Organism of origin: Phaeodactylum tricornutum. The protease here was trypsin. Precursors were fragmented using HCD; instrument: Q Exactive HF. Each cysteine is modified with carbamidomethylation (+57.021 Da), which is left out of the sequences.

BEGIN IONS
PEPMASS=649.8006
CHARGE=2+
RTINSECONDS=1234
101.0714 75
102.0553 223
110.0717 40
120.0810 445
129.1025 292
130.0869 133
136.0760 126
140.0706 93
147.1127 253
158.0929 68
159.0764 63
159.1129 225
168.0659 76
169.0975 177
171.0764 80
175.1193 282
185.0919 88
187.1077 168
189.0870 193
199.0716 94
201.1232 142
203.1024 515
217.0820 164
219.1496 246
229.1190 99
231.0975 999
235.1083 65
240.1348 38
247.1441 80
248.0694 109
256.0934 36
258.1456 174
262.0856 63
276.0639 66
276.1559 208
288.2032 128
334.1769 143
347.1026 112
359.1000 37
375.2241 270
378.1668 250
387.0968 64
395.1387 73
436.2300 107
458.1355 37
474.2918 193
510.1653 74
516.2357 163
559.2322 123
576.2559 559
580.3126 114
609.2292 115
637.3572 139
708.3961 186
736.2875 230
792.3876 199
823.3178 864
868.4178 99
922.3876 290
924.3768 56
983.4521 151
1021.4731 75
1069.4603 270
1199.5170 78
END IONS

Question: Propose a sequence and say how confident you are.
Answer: VSEN[Deamidated]CAYVVEK (prob. 0.99)

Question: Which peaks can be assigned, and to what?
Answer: Imm-E at 102.0553, y1-H2O at 129.1025, y1-NH3 at 130.0869, Imm-Y at 136.0760, y1 at 147.1127, a2 at 159.1129, b2-H2O at 169.0975, b2 at 187.1077, y2-H2O at 258.1456, y2 at 276.1559, internal-AYV at 334.1769, internal-N[Deamidated]CA at 347.1026, y3 at 375.2241, internal-CAY at 395.1387, y4 at 474.2918, internal-N[Deamidated]CAY at 510.1653, y5 at 637.3572, y6 at 708.3961, y7 at 868.4178, b8 at 924.3768, y8 at 983.4521, y10 at 1199.5170

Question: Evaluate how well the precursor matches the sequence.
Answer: The deviation from the calculated m/z of 649.8003 is +0.5 ppm.

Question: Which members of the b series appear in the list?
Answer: b2 and b8.

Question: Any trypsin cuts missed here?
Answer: Missed sites: 0.